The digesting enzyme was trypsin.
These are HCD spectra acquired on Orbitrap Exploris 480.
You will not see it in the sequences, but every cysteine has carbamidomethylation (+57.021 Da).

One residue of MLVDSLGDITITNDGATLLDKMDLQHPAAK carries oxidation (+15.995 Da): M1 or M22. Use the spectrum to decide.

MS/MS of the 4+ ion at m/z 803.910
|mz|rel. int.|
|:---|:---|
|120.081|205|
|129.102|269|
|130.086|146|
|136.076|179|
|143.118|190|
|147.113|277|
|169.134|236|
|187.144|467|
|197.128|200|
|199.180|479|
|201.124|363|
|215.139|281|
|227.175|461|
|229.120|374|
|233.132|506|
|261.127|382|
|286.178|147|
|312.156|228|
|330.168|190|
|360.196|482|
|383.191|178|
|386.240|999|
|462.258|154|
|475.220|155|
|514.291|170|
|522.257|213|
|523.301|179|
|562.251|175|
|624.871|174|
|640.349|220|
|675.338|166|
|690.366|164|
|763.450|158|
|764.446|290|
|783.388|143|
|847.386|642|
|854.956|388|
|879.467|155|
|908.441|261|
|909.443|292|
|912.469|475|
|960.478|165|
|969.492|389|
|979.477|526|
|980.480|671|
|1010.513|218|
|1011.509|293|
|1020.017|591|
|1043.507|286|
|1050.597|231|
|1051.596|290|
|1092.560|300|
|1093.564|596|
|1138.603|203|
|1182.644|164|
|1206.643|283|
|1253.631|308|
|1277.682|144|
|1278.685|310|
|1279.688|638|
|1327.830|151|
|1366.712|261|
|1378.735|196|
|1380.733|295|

The modified residue is M1: M(ox)LVDSLGDITITNDGATLLDKMDLQHPAAK. On the basis of b3 at 360.196, b8 at 847.386 and y19^2 at 1020.017, the site that fits is M1, not M22.

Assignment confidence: very strong, 99%
Interpreted peaks:
129.102 → y1-H2O
130.086 → y1-NH3
147.113 → y1
187.144 → IT-CO internal
197.128 → b2-CH4SO
199.180 → LL-CO internal
201.124 → y2-NH3
215.139 → IT internal
227.175 → LL internal
233.132 → a2
261.127 → b2
286.178 → ATL internal
360.196 → b3
386.240 → y4
475.220 → b4
523.301 → y5
562.251 → b5
675.338 → b6
764.446 → y7
783.388 → b8-CH4SO
847.386 → b8
854.956 → y16^2
879.467 → y8
912.469 → y17^2
960.478 → b9
969.492 → y18^2
1010.513 → y9
1011.509 → y19-NH3^2
1020.017 → y19^2
1043.507 → b10-H2O
1138.603 → y10
1253.631 → y11
1366.712 → y12
Probable second peptide in the scan: VETALIASMVESVEK (2+, m/z 803.42): b2 229.120, b3 330.168, y4 462.258, b5 514.291, y6 690.366, y8 908.441, y9 979.477, y10 1092.560